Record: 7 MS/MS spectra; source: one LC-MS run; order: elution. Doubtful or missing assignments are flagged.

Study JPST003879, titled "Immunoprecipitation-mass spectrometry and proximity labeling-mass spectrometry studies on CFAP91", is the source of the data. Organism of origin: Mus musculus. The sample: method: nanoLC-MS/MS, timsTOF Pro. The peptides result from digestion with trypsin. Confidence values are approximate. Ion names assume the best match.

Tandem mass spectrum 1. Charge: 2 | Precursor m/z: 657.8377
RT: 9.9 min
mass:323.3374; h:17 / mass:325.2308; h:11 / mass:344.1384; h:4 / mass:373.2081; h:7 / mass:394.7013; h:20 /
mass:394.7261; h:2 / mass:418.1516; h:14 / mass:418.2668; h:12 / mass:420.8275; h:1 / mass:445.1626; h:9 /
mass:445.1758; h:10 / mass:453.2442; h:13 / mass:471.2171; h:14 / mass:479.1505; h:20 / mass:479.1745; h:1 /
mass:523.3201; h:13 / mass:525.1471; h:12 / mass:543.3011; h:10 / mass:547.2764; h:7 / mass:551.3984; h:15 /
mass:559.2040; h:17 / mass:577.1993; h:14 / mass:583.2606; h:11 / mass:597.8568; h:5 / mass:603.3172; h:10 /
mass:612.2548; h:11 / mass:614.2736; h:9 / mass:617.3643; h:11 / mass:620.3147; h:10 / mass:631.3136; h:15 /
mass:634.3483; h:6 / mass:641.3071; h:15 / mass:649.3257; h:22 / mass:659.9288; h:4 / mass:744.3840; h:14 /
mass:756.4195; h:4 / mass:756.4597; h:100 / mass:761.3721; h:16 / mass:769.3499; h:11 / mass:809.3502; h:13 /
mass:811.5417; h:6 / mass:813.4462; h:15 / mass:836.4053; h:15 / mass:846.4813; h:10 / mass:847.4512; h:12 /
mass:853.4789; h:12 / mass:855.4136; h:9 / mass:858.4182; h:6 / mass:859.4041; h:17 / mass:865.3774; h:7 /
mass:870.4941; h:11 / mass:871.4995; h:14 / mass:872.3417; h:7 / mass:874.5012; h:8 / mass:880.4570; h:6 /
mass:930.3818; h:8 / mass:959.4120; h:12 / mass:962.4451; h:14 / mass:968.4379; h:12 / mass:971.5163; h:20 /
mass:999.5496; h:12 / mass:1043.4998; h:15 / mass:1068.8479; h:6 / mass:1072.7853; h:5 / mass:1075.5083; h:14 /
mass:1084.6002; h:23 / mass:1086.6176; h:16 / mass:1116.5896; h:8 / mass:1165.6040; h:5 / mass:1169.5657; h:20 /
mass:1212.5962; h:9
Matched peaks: y4 418.2668 | y7 756.4597 | y8 870.4941 | y9 999.5496 | b4 445.1626 | b5 559.2040 | b7 769.3499 | b9 968.4379 | y8-17 853.4789 | prec-17^2+ 649.3257 | NPLQ internal 453.2442 | PLQAL internal 523.3201
ID: (+57.02)-GSNENPLQALSK, 0.70
Observed mass: 1313.661 Da

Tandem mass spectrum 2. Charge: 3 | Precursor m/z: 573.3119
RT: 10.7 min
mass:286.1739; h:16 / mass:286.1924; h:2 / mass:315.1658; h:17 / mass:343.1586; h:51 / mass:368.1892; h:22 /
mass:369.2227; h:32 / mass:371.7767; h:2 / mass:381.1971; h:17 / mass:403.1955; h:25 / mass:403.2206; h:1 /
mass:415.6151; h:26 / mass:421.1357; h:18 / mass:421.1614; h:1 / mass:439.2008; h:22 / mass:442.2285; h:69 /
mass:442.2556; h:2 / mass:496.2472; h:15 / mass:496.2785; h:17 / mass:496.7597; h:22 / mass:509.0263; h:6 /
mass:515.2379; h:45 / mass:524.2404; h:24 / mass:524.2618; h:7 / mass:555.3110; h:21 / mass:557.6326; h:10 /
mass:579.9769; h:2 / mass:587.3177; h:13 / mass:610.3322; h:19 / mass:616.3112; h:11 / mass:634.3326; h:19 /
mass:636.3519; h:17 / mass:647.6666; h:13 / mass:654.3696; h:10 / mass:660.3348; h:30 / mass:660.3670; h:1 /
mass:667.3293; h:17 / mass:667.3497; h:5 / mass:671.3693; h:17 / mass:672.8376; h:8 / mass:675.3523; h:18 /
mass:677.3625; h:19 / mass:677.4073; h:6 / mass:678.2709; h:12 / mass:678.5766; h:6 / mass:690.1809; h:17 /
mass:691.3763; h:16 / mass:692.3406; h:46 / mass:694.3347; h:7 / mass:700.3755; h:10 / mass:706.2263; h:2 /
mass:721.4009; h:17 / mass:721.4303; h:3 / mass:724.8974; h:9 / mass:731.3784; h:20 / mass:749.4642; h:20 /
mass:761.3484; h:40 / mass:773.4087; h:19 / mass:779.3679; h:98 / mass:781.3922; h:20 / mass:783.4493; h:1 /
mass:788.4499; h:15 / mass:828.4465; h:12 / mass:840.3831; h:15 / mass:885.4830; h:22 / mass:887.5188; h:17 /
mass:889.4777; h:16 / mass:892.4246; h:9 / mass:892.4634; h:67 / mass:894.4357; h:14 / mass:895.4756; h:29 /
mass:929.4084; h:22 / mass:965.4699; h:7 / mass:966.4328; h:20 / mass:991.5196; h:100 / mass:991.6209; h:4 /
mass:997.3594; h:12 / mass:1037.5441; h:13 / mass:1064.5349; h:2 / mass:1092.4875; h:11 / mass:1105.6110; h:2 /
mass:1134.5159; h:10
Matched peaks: y3 369.2227 | y5 692.3406 | y6 779.3679 | y7 892.4634 | y8 991.5196 | y8^2+ 496.2785 | y11^2+ 667.3497 | y13^2+ 773.4087 | b3 286.1739 | b12^2+ 675.3523 | y6-18 761.3484 | DNI internal 343.1586 | LVDN internal 442.2285 | ISH(+57.02)E internal 524.2404
ID: TALVDNIVISH(+57.02)EPPR, 0.55; alternatively TALVDNIVISHE(+57.02)PPR, 0.20
The fragments leave the site open.
Observed mass: 1716.914 Da

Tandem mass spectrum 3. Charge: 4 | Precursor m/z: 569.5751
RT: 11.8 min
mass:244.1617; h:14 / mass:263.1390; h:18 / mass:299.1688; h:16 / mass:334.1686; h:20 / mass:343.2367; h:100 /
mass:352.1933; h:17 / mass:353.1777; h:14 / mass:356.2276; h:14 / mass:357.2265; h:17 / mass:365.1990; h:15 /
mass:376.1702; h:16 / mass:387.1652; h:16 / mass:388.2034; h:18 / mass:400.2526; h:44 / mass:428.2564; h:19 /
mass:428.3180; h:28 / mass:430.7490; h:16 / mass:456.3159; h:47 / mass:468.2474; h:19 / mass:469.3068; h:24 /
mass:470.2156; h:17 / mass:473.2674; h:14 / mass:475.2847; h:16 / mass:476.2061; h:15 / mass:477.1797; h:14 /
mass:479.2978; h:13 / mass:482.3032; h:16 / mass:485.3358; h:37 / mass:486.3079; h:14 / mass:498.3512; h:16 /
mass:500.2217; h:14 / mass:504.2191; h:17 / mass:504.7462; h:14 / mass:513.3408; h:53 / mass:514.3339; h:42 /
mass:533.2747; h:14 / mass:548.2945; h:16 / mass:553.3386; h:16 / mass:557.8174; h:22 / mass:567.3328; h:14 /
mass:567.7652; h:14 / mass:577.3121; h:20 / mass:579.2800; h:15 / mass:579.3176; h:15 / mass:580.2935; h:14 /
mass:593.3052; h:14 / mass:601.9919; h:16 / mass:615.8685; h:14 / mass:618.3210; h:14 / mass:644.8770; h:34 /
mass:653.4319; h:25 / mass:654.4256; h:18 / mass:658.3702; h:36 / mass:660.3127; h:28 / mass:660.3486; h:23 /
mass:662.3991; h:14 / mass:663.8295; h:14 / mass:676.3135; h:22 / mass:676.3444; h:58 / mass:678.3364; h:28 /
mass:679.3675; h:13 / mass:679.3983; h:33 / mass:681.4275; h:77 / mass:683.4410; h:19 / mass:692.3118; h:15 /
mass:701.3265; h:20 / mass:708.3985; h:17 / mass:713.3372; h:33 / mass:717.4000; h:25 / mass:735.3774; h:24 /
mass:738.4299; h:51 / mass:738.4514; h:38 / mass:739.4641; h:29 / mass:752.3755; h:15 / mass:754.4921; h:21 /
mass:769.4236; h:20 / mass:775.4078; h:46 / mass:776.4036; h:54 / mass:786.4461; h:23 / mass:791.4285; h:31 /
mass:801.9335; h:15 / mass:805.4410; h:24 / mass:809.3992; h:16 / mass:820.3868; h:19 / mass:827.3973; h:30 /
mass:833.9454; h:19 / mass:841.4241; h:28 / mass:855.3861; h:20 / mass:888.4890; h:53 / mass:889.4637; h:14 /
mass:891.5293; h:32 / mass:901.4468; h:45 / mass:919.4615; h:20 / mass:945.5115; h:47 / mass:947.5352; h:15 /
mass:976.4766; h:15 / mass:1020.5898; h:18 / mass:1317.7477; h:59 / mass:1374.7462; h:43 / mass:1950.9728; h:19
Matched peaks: y3 343.2367 | y4 456.3159 | y6 683.4410 | y7 754.4921 | y8 891.5293 | y9 1020.5898 | y10^2+ 567.3328 | y11^2+ 615.8685 | y12 1317.7477 | y14^2+ 769.4236 | b3 400.2526 | b4 513.3408 | b7 738.4514 | y13-17^2+ 679.3675 | b5-17 553.3386 | PIEHAQ internal 676.3444
ID: (+57.02)-KTLLGPAYGSPIEHAQVLPVK, 0.60; alternatively K(+57.02)TLLGPAYGSPIEHAQVLPVK, 0.05
The fragments leave the site open.
Observed mass: 2274.271 Da

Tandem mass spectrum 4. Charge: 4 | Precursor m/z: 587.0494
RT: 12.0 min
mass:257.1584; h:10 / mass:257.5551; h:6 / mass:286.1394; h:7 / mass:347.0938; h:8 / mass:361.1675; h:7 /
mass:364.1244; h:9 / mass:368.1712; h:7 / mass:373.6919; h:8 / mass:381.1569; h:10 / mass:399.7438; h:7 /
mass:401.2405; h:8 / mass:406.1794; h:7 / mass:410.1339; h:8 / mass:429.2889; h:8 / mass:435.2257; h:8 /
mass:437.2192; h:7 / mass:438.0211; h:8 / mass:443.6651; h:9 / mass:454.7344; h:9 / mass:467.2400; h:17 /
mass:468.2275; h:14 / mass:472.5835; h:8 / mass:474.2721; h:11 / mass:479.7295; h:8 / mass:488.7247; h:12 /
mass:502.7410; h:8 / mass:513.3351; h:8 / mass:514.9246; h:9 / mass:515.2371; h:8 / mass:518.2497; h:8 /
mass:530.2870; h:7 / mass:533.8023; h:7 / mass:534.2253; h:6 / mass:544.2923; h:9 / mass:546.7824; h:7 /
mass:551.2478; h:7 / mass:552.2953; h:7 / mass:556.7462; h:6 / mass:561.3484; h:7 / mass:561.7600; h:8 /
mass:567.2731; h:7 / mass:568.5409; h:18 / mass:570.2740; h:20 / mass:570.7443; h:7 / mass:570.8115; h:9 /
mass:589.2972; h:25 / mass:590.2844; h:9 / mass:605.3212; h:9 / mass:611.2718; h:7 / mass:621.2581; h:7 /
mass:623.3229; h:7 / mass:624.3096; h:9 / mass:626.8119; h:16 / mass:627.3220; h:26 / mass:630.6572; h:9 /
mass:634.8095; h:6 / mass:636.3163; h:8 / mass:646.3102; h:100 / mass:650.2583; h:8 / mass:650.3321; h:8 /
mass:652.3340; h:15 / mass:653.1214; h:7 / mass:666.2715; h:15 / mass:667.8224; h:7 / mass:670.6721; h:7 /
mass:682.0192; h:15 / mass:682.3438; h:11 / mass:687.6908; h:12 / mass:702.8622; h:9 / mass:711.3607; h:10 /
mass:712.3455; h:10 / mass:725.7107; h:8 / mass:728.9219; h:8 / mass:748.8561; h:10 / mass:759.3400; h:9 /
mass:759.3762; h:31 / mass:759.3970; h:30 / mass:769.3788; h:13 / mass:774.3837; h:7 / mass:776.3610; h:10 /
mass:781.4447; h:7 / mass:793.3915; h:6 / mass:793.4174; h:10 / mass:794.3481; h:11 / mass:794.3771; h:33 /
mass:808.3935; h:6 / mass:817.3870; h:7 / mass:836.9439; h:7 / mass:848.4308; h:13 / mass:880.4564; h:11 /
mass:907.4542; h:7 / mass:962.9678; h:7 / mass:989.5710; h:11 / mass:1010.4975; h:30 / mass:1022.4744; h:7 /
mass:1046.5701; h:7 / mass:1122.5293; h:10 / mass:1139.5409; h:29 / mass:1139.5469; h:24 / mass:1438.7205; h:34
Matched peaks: y4 474.2721 | y5 589.2972 | y6 646.3102 | y7 759.3970 | y9 1010.4975 | y10 1139.5469 | y10^2+ 570.2740 | y11^2+ 626.8119 | y13 1438.7205 | y18^3+ 687.6908 | b4 551.2478 | b5 666.2715 | b6 794.3771 | b7 907.4542 | y10-17 1122.5293 | y10-17^2+ 561.7600 | y13-17^2+ 711.3607 | b4-17 534.2253 | b6-18 776.3610 | a2 257.1584 | LGD internal 286.1394
ID: (+57.02)-NLHEDKLSVIENHLGDLEGR, 0.50; alternatively NLH(+57.02)EDKLSVIENHLGDLEGR, 0.15
The fragments leave the site open.
Observed mass: 2344.168 Da

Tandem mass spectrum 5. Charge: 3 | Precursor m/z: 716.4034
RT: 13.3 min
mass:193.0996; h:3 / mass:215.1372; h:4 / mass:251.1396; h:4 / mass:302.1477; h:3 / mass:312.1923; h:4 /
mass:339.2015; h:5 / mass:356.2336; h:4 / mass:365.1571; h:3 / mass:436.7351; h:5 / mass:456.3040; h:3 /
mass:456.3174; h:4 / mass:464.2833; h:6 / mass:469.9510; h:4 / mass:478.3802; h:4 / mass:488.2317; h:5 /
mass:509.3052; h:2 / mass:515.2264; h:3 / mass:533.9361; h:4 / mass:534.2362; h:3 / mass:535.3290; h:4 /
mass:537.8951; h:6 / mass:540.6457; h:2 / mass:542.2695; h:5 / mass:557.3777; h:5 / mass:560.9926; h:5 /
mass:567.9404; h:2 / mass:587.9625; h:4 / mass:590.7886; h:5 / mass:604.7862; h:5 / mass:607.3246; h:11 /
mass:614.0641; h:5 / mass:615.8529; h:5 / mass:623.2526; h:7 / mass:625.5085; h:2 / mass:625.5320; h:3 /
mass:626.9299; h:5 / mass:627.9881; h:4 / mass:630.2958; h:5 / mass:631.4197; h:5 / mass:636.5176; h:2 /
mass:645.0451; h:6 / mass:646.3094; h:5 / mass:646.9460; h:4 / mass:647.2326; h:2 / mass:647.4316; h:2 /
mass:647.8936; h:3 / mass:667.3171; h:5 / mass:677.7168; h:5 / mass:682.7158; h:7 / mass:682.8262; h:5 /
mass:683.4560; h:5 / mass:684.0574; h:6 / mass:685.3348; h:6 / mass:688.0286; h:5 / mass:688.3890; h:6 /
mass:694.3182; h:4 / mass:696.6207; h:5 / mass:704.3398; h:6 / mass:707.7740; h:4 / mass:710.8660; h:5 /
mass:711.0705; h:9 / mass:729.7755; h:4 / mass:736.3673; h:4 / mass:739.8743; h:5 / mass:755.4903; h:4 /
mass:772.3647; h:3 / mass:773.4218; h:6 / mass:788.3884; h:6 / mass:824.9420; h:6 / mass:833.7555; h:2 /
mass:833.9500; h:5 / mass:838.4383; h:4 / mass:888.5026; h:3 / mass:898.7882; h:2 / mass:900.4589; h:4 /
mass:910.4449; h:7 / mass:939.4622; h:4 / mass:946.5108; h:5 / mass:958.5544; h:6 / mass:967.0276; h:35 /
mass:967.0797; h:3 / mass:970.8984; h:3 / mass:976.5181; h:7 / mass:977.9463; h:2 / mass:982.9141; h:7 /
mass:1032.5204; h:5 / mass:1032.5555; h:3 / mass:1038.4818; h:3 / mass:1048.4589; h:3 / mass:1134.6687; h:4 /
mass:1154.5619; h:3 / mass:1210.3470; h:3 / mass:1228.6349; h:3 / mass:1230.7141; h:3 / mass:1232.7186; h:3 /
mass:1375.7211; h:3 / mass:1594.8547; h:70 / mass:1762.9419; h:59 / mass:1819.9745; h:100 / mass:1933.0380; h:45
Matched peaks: none made
ID: unidentified
Observed mass: 2146.188 Da

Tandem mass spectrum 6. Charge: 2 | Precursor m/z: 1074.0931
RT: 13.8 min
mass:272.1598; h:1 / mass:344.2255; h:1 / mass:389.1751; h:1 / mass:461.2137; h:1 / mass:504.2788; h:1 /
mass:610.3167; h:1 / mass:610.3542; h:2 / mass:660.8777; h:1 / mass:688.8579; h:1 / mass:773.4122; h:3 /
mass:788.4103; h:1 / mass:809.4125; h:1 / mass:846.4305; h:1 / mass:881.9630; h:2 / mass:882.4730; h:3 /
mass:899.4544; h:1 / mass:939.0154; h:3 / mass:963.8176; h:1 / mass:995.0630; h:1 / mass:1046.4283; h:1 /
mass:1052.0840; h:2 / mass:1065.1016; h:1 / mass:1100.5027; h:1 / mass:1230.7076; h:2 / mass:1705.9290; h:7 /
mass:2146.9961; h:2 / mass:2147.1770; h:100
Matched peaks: y11 1230.7076 | y16 1705.9290 | y17^2+ 881.9630 | y19^2+ 995.0630 | b2 272.1598 | b6 610.3542 | b7 773.4122 | b16^2+ 846.4305 | b9-18 899.4544 | prec-18^2+ 1065.1016 | prec 2147.1770
ID: (+57.02)-TLLGPAYGSPIEHAQVLPVK, 0.40
Observed mass: 2146.172 Da

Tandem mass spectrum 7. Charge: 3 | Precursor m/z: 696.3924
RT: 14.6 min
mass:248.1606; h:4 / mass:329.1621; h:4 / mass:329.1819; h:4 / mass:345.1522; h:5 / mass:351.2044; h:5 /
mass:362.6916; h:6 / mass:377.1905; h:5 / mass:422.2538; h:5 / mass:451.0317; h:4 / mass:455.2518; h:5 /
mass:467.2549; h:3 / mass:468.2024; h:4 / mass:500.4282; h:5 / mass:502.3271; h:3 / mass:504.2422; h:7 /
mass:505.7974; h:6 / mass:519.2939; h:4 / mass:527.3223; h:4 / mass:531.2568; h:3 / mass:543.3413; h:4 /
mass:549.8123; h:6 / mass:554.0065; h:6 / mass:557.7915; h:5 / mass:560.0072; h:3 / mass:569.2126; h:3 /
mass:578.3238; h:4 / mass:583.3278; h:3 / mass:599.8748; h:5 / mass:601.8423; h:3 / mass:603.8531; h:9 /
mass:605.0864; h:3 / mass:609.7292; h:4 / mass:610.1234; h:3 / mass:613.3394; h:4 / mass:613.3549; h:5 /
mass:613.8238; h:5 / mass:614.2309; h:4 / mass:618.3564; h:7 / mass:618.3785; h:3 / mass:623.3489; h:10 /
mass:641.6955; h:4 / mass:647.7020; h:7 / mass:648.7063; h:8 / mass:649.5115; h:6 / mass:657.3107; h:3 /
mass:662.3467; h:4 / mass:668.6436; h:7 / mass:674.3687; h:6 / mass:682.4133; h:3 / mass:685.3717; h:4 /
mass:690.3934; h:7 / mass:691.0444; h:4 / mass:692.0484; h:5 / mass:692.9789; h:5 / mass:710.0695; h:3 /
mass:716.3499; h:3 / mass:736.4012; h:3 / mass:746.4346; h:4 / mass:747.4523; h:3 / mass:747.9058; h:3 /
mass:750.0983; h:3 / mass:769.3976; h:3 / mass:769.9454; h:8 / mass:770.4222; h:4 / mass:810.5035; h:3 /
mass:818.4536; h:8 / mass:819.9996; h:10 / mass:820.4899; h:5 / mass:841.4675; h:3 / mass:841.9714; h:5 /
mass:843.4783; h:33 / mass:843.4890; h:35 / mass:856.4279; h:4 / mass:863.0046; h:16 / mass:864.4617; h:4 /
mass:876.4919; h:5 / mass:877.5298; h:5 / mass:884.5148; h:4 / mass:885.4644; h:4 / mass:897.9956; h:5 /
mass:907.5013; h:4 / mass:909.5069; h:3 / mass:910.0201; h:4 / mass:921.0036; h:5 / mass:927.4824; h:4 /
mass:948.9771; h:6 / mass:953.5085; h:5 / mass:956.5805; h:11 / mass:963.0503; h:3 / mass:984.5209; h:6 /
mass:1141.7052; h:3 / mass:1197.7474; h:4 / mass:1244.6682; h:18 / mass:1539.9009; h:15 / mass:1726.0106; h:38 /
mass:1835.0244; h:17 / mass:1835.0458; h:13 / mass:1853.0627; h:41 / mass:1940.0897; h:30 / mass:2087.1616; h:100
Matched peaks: y2 248.1606 | y6 618.3785 | y7 746.4346 | y8 843.4890 | y8^2+ 422.2538 | y9 956.5805 | y11 1197.7474 | y13^2+ 769.9454 | y15^2+ 863.0046 | y16 1853.0627 | y16^3+ 618.3564 | y17 1940.0897 | b10 1244.6682 | b14^2+ 841.4675 | y16-18 1835.0458 | b3-18 345.1522 | b5-18 531.2568 | b9-17^2+ 557.7915 | b10-18^2+ 613.8238 | prec-18^3+ 690.3934 | prec 2087.1616 | FH(+57.02)LK internal 583.3278 | b14^2+ iso1 841.9714
ID: FSQSVFH(+57.02)LKLPQVLSATK, 0.70; alternatively FSQSVFHLK(+57.02)LPQVLSATK, 0.05
The fragments leave the site open.
Observed mass: 2086.155 Da